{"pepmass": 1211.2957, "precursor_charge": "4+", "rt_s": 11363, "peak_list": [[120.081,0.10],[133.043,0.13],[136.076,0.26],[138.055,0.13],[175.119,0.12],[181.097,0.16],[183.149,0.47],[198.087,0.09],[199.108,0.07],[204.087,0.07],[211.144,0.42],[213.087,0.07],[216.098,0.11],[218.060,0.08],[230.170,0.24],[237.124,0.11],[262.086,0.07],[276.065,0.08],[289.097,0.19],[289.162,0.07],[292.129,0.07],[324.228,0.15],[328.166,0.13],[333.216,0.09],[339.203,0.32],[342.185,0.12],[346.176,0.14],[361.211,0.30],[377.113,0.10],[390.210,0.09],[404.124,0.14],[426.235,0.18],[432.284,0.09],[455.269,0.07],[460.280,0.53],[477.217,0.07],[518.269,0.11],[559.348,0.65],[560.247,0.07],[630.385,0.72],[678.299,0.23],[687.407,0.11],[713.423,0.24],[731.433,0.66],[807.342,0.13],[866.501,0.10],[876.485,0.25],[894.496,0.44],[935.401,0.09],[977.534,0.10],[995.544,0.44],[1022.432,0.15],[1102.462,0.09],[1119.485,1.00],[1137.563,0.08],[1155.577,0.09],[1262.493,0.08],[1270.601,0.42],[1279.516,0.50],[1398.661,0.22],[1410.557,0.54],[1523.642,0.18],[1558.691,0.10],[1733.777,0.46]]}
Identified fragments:
| m/z | ion |
|---|---|
| 1119.485 | y(9) |
| 630.385 | b(4) |
| 731.433 | b(5) |
| 559.348 | b(3) |
| 1410.557 | y(11) |
| 460.280 | b(2) |
| 1279.516 | y(10) |
| 183.149 | internal PI-CO |
| 1733.777 | y(14) |
| 995.544 | b(7) |
| 894.496 | b(6) |
| 1270.601 | b(9) |
| 211.144 | internal PI |
| 339.203 | internal QPI |
| 361.211 | b(1) |
| 136.076 | imm(Y) |
| 876.485 | b(6)-H2O |
| 230.170 | whole tag |
| 713.423 | b(5)-H2O |
| 678.299 | y(5) |
| 1398.661 | b(10) |
| 289.097 | internal QC[Carbamidomethyl] |
| 426.235 | internal PIQS |
| 1523.642 | y(12) |
| 181.097 | internal PT-H2O |
| 324.228 | internal PLI |
| 1022.432 | y(8) |
| 404.124 | internal C[Carbamidomethyl]DQ |
| 346.176 | internal PTF |
| 328.166 | internal PTF-H2O |
| 133.043 | imm(C(cam)) |
| 807.342 | y(6) |
| 342.185 | internal MPL |
| 175.119 | y(1) |
| 518.269 | y(4) |
| 216.098 | internal QS |
| 120.081 | imm(F) |
| 377.113 | internal TC[Carbamidomethyl]D |
| 1558.691 | b(11) |
| 977.534 | b(7)-H2O |
| 866.501 | a(6) |
| 333.216 | a(1) |
| 1155.577 | b(8) |
| 935.401 | y(7) |
| 432.284 | a(2) |
| 390.210 | y(3) |
| 198.087 | internal QS-H2O |
| 1102.462 | y(9)-NH3 |
| 1262.493 | y(10)-NH3 |
| 276.065 | internal C[Carbamidomethyl]D |
| 1137.563 | b(8)-H2O |
| 218.060 | internal C[Carbamidomethyl]G |
| 560.247 | y(9)^2 |
| 292.129 | internal YQ |
| 289.162 | y(2) |
| 477.217 | internal PTFM |
| 262.086 | internal TC[Carbamidomethyl] |
| 199.108 | internal PT |
| 455.269 | internal MPLI |
Suggested sequence: [TMT6plex]-MVVATYTC[Carbamidomethyl]DQC[Carbamidomethyl]GAETYQPIQSPTFMPLIMC[Carbamidomethyl]PSQEC[Carbamidomethyl]QTNR
Confidence in the match: very high, 99%
Runners-up: none
Elemental formula: C201[13C]4H322N53[15N]O67S7; Theoretical neutral mass: 4841.1599 Da; Matched intensity: 96%; Bond coverage: 24 of 38; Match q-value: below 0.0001; Protein match: DNA replication licensing factor MCM7 (Mcm7, Q61881); Residues: 177-215; Precursor neutral mass: 4841.154 Da; Order taken from the database: G12-M25, P26-L27

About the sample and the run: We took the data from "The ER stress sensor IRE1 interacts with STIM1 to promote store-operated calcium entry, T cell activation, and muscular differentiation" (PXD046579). The sample was obtained from Mus musculus. The sample: strain: mouse embryonic fibroblasts; material: cells; medium: 25 mM glucose medium; extract: Fe-NTA phosphopeptide enrichment; mixed genotypes: IRE1 knockout and IRE1 knockout with IRE1-HA re-expression. Proteins were cut into peptides with trypsin. Instrument: Orbitrap Fusion Lumos; fragmentation: HCD.